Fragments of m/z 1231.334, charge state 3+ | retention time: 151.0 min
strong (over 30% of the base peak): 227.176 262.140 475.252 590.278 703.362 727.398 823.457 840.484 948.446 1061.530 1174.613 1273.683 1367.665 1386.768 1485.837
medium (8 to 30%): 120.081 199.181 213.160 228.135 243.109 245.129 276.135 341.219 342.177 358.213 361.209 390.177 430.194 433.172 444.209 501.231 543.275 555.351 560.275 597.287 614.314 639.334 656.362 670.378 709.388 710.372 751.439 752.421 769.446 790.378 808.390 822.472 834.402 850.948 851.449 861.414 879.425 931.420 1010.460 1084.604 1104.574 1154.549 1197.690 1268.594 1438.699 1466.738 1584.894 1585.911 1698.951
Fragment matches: 262.14 y2 +DK; 361.21 y3 +V; 475.25 y4 +N; 590.28 y5 +D; 703.36 y6 +L; 834.40 y7 +M; 948.45 y8 +N; 1061.53 y9 +L; 1174.61 y10 +L; 1273.68 y11 +V; 1386.77 y12 +L; 1485.84 y13 +V; 1584.89 y14 +V; 1698.95 y15 +N; 227.18 b2 +IL; 555.35 b5 +LNT; 670.38 b6 +D; 769.45 b7 +V; 840.48 b8 +A; 1084.60 b10 +PF; 1197.69 b11 +I; 931.42 y8-NH3; 751.44 b7-H2O; 752.42 b7-NH3; 822.47 b8-H2O; 823.46 b8-NH3; 199.18 a2; 213.16 int VL; 228.14 int LN; 243.11 int QN; 245.13 int PF; 276.14 int FQ; 341.22 int LLN; 342.18 int QNV; 358.21 int PFI; 390.18 int FQN; 430.19 int NTDV; 444.21 int LNTD; 560.28 int PFISD; 120.08 Imm-F; 1585.91 y14 isotope
Candidates:
1. ILLNTDVAPFISDFTAFQNVVLVLLNMLDNVDK (confidence 99%)
Species: Homo sapiens | Observed mass: 3690.980 Da | Order taken from the database: L3-T5, P9-F10, S12-Q18, D32-K33

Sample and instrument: The origin of the sample is Homo sapiens. Conditions of this sample: material: stimulated saliva; extract: LysC and trypsin digest; method: nano-LC C18 reversed phase, Q Exactive HF, top12 DDA HCD. The protease here was trypsin. Acquired with HCD fragmentation.